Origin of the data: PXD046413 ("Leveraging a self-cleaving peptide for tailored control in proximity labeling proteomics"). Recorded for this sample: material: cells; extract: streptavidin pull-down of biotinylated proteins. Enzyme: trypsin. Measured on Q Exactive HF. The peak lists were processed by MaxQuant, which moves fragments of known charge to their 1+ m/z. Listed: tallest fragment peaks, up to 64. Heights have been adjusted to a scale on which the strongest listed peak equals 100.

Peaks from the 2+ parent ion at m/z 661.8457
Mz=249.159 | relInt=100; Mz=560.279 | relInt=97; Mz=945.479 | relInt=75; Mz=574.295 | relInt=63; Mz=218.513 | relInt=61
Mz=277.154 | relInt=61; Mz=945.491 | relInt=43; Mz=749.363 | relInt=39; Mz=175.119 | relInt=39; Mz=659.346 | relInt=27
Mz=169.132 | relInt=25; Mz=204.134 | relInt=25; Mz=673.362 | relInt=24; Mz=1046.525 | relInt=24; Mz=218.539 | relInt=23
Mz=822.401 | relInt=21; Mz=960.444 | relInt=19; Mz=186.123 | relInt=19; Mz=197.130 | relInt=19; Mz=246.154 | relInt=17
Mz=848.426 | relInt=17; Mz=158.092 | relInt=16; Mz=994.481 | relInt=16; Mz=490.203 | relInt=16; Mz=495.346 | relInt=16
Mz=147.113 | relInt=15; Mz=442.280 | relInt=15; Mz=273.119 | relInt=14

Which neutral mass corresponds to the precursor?
(m/z − 1.00728) × 2 = 1321.677 Da.

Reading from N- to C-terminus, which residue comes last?
K (lysine).

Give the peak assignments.
147.113  y1
204.134  y2
749.363  y7
848.426  y8
945.491  y9
1046.525  y10
277.154  b2
186.123  y2-H2O
249.159  a2

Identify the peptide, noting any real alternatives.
{"IYTPVEESSIGK": "near certain, 99%"}

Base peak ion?
What appears at m/z 249.159 is a2, namely the first 2 residues (IY), charge 1+, minus CO.